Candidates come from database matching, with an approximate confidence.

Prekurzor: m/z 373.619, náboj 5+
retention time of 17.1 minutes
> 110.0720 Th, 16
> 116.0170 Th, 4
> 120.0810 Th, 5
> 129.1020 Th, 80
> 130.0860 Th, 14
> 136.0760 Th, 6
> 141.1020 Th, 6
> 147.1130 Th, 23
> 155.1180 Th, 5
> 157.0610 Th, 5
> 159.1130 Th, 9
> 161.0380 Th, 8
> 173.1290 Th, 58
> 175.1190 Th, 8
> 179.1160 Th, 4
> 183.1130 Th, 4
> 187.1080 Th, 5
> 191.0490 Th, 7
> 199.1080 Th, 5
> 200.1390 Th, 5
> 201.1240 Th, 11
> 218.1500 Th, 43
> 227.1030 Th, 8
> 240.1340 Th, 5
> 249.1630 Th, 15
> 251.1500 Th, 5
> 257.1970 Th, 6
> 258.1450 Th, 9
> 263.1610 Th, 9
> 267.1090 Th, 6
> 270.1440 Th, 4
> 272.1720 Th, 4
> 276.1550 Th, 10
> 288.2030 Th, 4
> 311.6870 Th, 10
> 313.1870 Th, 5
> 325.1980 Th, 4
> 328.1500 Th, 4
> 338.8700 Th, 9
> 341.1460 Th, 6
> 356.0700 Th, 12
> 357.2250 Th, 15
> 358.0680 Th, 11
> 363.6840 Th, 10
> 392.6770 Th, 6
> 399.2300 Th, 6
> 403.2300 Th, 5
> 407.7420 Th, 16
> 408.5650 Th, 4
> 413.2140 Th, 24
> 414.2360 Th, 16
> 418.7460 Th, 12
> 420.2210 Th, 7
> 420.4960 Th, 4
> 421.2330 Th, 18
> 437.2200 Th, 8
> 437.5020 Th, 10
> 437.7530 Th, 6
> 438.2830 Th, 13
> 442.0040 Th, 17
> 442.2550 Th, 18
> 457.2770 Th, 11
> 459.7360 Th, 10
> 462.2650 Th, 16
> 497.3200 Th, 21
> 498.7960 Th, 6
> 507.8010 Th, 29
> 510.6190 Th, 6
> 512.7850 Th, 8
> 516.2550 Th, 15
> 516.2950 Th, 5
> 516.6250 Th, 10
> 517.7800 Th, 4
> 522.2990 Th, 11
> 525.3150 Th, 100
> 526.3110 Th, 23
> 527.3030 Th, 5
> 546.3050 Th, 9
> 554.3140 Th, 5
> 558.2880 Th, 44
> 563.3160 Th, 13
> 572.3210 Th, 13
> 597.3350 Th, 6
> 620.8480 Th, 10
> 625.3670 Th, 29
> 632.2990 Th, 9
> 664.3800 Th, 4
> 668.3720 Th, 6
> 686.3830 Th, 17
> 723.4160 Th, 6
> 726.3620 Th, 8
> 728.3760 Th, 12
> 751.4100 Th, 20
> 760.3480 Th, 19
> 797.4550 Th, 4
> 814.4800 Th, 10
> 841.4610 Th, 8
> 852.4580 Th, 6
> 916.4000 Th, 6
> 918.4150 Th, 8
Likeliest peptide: VSIRPAPETVKKPQDAK (99%)
PTMs: none | Molecular formula: C82H142N24O25 | Calculated monoisotopic mass: 1863.0578 Da | Share of listed intensity explained: 36% | Bonds covered: 11 of 16 | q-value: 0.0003 | Protein's organism: Bos taurus
Matched peaks: 147.1130 [y1], 218.1500 [y2], 558.2880 [y5], 686.3830 [y6], 814.4800 [y7], 407.7420 [y7^2], 457.2770 [y8^2], 507.8010 [y9^2], 338.8700 [y9^3], 572.3210 [y10^2], 620.8480 [y11^2], 414.2360 [y11^3], 522.2990 [y14^3], 187.1080 [b2], 129.1020 [y1-18], 130.0860 [y1-17], 200.1390 [y2-18], 201.1240 [y2-17], 668.3720 [y6-18], 797.4550 [y7-17], 399.2300 [y7-17^2], 498.7960 [y9-18^2], 563.3160 [y10-18^2], 438.2830 [b4-18], 159.1130 [a2], 325.1980 [int RPA], 328.1500 [int PET], 341.1460 [int PQD], 357.2250 [int SIR]

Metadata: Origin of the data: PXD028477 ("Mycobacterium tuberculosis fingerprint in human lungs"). The study's record names Homo sapiens and Mycobacterium tuberculosis H37Rv. Sample conditions: material: exhaled breath condensate; extract: total protein, trypsin digest. The protease used was trypsin. Spectrometer: Q Exactive HF-X.